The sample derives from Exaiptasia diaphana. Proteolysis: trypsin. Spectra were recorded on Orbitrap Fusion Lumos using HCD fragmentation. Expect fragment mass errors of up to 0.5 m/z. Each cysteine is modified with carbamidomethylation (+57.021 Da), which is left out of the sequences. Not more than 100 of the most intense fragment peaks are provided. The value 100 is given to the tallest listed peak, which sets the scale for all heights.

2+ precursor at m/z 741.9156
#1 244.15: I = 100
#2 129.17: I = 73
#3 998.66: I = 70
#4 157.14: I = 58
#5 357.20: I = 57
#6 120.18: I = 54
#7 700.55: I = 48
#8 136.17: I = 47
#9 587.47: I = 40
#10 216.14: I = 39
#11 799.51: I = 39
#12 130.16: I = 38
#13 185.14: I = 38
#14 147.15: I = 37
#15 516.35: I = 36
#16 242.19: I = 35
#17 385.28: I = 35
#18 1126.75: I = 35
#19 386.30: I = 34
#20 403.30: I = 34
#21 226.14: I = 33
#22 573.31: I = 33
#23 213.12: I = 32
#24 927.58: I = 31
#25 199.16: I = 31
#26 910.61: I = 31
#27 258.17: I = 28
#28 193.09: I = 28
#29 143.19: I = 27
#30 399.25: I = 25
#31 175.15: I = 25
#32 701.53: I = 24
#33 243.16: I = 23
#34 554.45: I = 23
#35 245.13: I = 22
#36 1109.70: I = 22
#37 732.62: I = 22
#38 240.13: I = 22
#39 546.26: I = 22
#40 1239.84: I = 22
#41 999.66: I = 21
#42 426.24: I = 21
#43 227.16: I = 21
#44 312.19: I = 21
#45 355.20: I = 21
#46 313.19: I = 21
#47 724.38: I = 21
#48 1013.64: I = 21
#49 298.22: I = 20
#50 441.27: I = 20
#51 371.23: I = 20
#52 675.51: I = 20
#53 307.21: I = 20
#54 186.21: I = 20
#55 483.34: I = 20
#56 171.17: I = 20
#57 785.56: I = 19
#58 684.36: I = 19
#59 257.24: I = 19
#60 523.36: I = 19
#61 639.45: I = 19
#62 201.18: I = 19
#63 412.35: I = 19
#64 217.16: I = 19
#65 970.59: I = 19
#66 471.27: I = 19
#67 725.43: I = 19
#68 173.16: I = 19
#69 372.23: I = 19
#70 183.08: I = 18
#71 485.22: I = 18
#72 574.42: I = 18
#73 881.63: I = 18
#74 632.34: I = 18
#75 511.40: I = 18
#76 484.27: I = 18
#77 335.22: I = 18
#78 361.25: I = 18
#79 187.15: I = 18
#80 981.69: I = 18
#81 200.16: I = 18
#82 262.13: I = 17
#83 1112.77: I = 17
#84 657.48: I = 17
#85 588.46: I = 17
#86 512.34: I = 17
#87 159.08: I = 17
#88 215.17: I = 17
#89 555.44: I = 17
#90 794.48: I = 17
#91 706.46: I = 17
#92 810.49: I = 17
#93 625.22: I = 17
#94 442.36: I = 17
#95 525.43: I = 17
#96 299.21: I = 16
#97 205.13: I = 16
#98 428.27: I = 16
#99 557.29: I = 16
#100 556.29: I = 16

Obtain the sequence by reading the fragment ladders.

The precursor sits at m/z 741.9156 with charge 2+, so the neutral mass is 1481.817 Da.

Beginning at water plus a proton (19.018), read the y ions from the C-terminus:
y1 147.15: +128.13 = K/Q
y3 403.30: +256.15 = possibly K/Q + K/Q
y4 516.35: +113.05 = L/I
y5 587.47: +71.12 = A
y6 700.55: +113.08 = L/I
y7 799.51: +98.96 = V
y8 927.58: +128.07 = K/Q
y9 998.66: +71.08 = A
y10 1126.75: +128.09 = K/Q
y11 1239.84: +113.09 = L/I
Delta (MH+ - last y): 242.98 = a gap, perhaps D + K/Q, or E + N, or G + W, or R + S

b-ion ladder, read starting at the N-terminus, from a single proton (1.007):
b2 244.15: +243.14 = a gap, perhaps D + K/Q, or E + N, or G + W, or R + S
b3 357.20: +113.05 = L/I
b4 485.22: +128.02 = K/Q
b5 556.29: +71.07 = A
b6 684.36: +128.07 = K/Q

That gives <gap 243.14>L(K/Q)A(K/Q)VLAL<gap 256.15>(K/Q); these steps do not settle the rest. Any L could be I.

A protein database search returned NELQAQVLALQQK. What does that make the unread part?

The gap of 243.14 is NE, calculated 243.086.
The gap of 256.15 is QQ, calculated 256.117.
Total: 1481.820 Da calculated, 1481.817 Da from the precursor.

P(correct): 99%
Matched peaks: b2 244.15; y1-H2O 129.17; y9 998.66; b3 357.20; y6 700.55; y5 587.47; a2 216.14; y7 799.51; y1 147.15; y4 516.35; y3-H2O 385.28; y10 1126.75; y3 403.30; b2-H2O 226.14; y8 927.58; y2-NH3 258.17; y6 isotope 701.53; y10-NH3 1109.70; y11 1239.84; y9 isotope 999.66; b6 684.36; y2-H2O 257.24; b4 485.22; y5 isotope 588.46; b5 556.29